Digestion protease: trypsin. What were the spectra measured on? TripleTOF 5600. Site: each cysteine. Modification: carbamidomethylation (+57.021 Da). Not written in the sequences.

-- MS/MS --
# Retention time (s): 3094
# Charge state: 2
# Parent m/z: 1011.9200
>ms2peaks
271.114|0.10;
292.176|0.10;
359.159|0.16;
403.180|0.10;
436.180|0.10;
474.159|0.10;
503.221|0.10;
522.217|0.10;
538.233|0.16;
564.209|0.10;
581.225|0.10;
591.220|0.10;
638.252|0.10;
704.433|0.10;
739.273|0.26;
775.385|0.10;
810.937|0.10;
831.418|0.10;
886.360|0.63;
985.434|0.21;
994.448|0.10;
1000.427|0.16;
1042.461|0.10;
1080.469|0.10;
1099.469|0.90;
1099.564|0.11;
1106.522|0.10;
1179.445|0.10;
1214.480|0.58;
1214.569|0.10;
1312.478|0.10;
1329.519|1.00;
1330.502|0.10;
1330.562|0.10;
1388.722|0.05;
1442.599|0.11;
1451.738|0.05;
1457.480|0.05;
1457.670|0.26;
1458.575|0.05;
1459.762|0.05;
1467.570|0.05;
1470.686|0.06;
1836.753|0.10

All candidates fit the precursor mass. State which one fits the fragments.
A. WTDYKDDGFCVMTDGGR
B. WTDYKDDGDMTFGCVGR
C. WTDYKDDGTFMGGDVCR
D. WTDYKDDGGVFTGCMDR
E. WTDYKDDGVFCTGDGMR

Option D. Number of matched b and y ions: 5 for A, 5 for B, 5 for C, 10 for D and 6 for E.

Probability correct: 99%
Fragment annotation: 581.225: y4; 739.273: y6; 886.360: y7; 985.434: y8; 1042.461: y9; 1099.469: y10; 1214.480: y11; 1329.519: y12; 1836.753: y16; 1442.599: b13; 403.180: y3-H2O; 1312.478: y12-NH3; 359.159: int(KDD); 522.217: int(DYKD)